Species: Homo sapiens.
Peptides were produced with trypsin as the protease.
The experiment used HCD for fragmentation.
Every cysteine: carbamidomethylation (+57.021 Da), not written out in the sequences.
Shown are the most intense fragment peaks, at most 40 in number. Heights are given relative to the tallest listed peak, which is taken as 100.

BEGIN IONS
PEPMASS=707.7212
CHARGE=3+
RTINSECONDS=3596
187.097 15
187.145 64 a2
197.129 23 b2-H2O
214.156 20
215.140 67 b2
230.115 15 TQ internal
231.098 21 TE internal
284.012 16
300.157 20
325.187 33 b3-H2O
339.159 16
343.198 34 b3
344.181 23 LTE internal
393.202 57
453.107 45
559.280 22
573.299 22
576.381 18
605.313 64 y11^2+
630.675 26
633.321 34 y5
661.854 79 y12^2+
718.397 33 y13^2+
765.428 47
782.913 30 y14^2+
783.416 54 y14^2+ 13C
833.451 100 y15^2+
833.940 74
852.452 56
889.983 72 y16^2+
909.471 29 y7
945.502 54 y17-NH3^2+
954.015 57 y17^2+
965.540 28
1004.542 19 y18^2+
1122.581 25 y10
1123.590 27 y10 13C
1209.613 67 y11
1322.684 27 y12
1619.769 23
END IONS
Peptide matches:
1. LTQLTEILSGGVYIEKNDK 0.99
Mass error: +2.5 ppm; Bond coverage: 11 of 18; Species: Homo sapiens; Order not shown by the fragments: G10-V12, Y13-I14, E15-K19